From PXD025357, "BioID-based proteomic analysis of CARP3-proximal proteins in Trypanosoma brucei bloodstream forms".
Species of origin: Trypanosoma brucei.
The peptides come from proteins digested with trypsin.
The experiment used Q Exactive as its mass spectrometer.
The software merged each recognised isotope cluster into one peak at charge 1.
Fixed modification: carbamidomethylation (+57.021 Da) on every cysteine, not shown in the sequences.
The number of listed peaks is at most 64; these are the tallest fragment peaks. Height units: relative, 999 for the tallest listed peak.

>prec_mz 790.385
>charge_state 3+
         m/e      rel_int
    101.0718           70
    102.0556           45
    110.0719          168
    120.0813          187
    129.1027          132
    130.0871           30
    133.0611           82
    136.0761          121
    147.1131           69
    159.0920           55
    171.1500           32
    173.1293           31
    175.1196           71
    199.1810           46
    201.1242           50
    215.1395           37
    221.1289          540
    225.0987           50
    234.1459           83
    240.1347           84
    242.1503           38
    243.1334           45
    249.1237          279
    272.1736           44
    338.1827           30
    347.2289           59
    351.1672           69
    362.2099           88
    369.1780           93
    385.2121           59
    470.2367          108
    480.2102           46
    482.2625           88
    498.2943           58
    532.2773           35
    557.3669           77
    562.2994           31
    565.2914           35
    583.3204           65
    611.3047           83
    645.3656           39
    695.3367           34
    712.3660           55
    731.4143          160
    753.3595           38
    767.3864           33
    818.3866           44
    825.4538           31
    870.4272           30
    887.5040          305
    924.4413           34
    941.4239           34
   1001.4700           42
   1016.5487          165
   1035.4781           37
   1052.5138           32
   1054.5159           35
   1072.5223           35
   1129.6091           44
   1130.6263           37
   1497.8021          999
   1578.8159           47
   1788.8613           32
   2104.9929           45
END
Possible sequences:
* TFLLEEHMATEQNLEIHSLN (very strong, 99%)
Mods: none
Chemical formula: C103H161N27O35S
Calculated monoisotopic mass: 2368.1369 Da
Explained intensity: 34%
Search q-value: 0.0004
From protein: Protein translation factor SUI1 homolog, putative (Tb11.02.3595, Q385I4)
Protein positions: 90-109
Peaks accounted for: a2 = 221.1289; b2 = 249.1237; F immonium = 120.0813; H immonium = 110.0719; y4 = 470.2367; b3 = 362.2099; y1 = 133.0611; Q immonium = 101.0718; y5 = 583.3204; y6 = 712.3660; E immonium = 102.0556; b8 = 1001.4700; b9 = 1072.5223; b9-H2O = 1054.5159; y6-NH3 = 695.3367; y18-NH3++ = 1052.5138; y7 = 825.4538; int(IHS) = 338.1827; b7 = 870.4272